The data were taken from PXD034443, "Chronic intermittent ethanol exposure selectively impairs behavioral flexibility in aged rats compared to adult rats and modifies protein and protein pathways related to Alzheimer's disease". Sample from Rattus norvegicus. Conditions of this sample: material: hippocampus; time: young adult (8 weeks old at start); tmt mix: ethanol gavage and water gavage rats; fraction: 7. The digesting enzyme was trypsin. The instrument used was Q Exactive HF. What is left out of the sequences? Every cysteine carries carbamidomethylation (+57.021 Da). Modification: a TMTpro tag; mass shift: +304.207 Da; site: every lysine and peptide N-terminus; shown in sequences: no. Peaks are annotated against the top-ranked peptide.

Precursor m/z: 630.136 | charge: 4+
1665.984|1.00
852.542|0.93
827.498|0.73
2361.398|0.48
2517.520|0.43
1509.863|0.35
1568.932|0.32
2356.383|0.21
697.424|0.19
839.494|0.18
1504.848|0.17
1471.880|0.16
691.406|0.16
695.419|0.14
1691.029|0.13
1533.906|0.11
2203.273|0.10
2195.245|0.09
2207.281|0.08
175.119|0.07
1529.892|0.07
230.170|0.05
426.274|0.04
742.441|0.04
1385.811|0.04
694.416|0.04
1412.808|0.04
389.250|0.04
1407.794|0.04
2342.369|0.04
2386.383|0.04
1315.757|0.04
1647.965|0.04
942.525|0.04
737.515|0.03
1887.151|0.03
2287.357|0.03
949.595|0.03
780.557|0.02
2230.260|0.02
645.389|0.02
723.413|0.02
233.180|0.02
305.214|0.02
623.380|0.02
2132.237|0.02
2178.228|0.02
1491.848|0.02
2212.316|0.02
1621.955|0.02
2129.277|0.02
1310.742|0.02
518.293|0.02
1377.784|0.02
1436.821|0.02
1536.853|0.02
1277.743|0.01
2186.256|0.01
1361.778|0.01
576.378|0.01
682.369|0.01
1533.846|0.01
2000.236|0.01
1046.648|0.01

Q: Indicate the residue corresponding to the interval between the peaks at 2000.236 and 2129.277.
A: A difference of 129.041 is observed; it matches glutamate (E), residue mass 129.043.

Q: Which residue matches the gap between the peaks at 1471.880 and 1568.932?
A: The peaks are 97.052 apart, matching proline (P) with residue mass 97.053.

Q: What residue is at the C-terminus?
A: Arginine, i.e. R.

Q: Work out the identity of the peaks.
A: 175.12 (y_1), 389.25 (y_3), 518.29 (y_4), 827.50 (y_7), 942.53 (y_8), 1471.88 (y_10), 1568.93 (y_11), 1665.98 (y_12), 737.52 (b_1), 852.54 (b_2), 949.60 (b_3), 1046.65 (b_4), 1691.03 (b_7), 1887.15 (b_9), 2000.24 (b_10), 2129.28 (b_11), 1647.97 (y_12-H2O), 2212.32 (b_12-H2O), 2517.52 (prec), 645.39 (internal PKD), 742.44 (internal PPKD), 839.49 (internal PPPKD), 305.21 (tag ion)

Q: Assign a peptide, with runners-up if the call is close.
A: KDPPPKDPVIETIR
Probability correct: 0.99
Not ruled out: n/a

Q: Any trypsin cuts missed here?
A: 2, located after K1 and K6.

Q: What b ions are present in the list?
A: b1, b2, b3, b4, b7, b9, b10 and b11.